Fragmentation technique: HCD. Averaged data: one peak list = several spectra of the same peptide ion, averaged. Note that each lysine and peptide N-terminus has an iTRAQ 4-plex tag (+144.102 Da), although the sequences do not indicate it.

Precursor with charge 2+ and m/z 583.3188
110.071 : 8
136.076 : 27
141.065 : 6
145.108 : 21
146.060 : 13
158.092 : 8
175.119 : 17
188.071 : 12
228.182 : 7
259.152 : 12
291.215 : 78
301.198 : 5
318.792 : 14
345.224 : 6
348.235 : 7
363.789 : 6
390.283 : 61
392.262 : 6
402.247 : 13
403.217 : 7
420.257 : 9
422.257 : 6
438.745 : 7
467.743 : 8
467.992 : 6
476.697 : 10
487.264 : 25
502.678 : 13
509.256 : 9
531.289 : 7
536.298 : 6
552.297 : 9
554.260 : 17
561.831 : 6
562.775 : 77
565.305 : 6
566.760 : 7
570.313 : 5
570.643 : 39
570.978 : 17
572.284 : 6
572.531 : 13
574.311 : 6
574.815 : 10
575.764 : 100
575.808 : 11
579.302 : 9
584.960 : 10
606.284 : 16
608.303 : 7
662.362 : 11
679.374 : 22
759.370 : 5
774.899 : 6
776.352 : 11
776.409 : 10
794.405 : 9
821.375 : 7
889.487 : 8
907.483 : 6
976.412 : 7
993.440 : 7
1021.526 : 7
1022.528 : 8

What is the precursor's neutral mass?
1164.623 Da, which is the difference m/z − 1.00728 multiplied by 2.

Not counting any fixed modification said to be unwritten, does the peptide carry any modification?
Negative.

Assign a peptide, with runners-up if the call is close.
NIDSSDVK 0.99

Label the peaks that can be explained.
cleaved tag = 145.108, b(1) = 259.152, y(1) = 291.215, y(2) = 390.283, b(3) = 487.264, y(5) = 679.374, b(6) = 776.352, y(6) = 794.405, y(7) = 907.483

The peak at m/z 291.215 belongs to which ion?
At m/z 291.215: y(1), corresponding to the last residue (K), charge 1+.

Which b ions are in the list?
b1, b3 and b6.

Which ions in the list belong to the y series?
y1, y2, y5, y6 and y7.